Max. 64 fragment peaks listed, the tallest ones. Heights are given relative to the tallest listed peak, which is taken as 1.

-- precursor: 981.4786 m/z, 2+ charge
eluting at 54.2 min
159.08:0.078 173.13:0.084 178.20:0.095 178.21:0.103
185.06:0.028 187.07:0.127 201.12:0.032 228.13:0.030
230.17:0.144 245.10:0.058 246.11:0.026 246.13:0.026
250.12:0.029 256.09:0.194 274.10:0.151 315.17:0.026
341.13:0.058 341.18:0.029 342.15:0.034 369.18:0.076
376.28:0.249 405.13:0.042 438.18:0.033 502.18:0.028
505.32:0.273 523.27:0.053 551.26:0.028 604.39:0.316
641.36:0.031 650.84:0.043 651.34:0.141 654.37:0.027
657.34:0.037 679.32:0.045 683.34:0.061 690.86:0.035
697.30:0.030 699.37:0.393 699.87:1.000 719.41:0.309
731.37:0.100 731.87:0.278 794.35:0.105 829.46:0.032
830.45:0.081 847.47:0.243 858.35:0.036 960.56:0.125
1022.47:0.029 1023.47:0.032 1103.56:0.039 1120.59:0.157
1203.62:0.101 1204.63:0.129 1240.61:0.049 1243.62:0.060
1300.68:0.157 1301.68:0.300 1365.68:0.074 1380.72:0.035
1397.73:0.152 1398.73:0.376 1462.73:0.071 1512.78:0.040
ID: DASINPPM(ox)C(cam)LQDVEK(tmt), 90%
Mods: oxidation on M8, carbamidomethylation on C9 and a TMT 6/10/11-plex tag on K15 | Formula: C79[13C]4H137N20[15N]O29S2 | Theoretical neutral mass: 1960.9437 Da | Error: -0.5 ppm | Matched intensity: 51% | Bond coverage: 10 of 14 | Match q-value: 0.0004 | Source protein: Carboxylesterase 3B (Ces3b, Q8VCU1) | Organism: Mus musculus
Interpreted peaks:
mz,ion
376.28,y1
505.32,y2
604.39,y3
719.41,y4
847.47,y5
960.56,y6
1120.59,y7
731.37,y10^2+
187.07,b2
274.10,b3
829.46,y5-H2O
830.45,y5-NH3
1103.56,y7-NH3
1203.62,y8-CH4SO
1300.68,y9-CH4SO
1397.73,y10-CH4SO
699.37,y10-CH4SO^2+
256.09,b3-H2O
369.18,b4-H2O
159.08,a2
246.11,a3
315.17,int. SIN
342.15,int. PPM(ox)
405.13,int. PM(ox)C(cam)
502.18,int. PPM(ox)C(cam)
230.17,cleaved tag
1204.63,y8-CH4SO M+1

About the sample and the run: Sample: Mus musculus. Sample details: run type: fraction series; material: liver; genotype: Hlcs floxed; time: 24 h fasted; tmt mix: eGFP-injected control and iCre-injected Hlcs liver knockout; fraction: 8. The proteins had been digested by trypsin. These are HCD spectra acquired on Orbitrap Fusion Lumos.